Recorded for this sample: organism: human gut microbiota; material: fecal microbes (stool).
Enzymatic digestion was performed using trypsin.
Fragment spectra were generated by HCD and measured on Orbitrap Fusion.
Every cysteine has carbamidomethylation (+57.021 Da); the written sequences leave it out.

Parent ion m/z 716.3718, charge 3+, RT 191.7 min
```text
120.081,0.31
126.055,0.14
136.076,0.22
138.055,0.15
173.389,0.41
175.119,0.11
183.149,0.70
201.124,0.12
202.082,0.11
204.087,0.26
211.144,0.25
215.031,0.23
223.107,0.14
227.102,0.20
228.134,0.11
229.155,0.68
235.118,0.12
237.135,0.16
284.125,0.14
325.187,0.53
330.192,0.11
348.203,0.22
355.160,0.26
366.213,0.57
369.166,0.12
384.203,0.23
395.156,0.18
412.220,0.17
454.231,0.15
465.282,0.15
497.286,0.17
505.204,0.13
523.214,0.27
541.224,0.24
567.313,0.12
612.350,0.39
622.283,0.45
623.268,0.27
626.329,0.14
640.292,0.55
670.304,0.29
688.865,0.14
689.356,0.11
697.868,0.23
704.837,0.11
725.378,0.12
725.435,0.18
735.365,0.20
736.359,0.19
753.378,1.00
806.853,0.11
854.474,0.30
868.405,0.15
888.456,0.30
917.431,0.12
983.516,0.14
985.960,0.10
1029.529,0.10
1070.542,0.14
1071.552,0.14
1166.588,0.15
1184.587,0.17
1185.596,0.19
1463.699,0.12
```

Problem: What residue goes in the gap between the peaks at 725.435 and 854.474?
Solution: Difference 129.039, in line with glutamate (E) (residue mass 129.043).

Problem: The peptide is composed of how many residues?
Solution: Its length is 19 residues.

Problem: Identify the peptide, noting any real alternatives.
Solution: EGPEQVIPINSEELFVHPL
Assignment confidence: confident, 99%

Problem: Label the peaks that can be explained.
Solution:
mz,ion
229.155,y(2)
366.213,y(3)
465.282,y(4)
612.350,y(5)
725.435,y(6)
854.474,y(7)
983.516,y(8)
1070.542,y(9)
1184.587,y(10)
697.868,y(12)++
284.125,b(3)
541.224,b(5)
640.292,b(6)
753.378,b(7)
211.144,y(2)-H2O
348.203,y(3)-H2O
1166.588,y(10)-H2O
688.865,y(12)-H2O++
689.356,y(12)-NH3++
395.156,b(4)-H2O
523.214,b(5)-H2O
622.283,b(6)-H2O
623.268,b(6)-NH3
735.365,b(7)-H2O
736.359,b(7)-NH3
725.378,a(7)
202.082,internal NS
227.102,internal PE
228.134,internal QV
235.118,internal HP
237.135,internal VH
325.187,internal PIN
355.160,internal PEQ
384.203,internal FVH
412.220,internal PINS
454.231,internal PEQV
497.286,internal LFVH
567.313,internal PEQVI
670.304,internal PINSEE
120.081,imm F
1071.552,y(9) iso1
1185.596,y(10) iso1

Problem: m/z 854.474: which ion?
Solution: Peak m/z 854.474 -> y(7): the last 7 residues (ELFVHPL), charge 1+.

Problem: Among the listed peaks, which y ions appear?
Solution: y2, y3, y4, y5, y6, y7, y8, y9, y10 and y12.

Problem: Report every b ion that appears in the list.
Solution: b3, b5, b6 and b7.